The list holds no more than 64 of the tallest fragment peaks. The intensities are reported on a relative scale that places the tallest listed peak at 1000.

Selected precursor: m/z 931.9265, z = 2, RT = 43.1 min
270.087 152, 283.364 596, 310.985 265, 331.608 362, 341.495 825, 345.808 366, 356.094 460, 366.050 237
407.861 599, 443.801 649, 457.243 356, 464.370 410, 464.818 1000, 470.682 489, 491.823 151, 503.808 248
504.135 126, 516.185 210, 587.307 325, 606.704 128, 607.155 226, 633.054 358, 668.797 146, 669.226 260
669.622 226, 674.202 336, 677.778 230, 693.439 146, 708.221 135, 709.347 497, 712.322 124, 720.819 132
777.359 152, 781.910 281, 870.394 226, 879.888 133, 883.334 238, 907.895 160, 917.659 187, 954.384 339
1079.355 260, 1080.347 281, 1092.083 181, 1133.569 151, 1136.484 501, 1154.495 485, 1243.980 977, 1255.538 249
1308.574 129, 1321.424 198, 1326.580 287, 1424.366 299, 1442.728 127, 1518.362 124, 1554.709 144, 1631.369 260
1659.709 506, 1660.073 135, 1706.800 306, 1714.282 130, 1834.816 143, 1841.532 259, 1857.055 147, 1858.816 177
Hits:
* DLDHSDAEASITAGGIGFS 90%
Precursor error: +2.9 ppm; Matched intensity: 17%; Bond coverage: 7 of 18; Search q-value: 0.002; Taxon: Bombyx mori; Neutral mass: 1861.838 Da; Peptide ends: one end was not made by the enzyme
Peaks accounted for: 709.347 y8; 720.819 b15(2+); 777.359 b16(2+); 870.394 b18-18(2+); 883.334 b8; 954.384 b9; 1136.484 b11-18; 1154.495 b11; 1255.538 b12; 1308.574 b13-18; 1326.580 b13

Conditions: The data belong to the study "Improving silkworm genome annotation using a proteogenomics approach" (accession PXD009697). Source organism: Bombyx mori. The peptides result from digestion with trypsin. Which instrument? LTQ Orbitrap.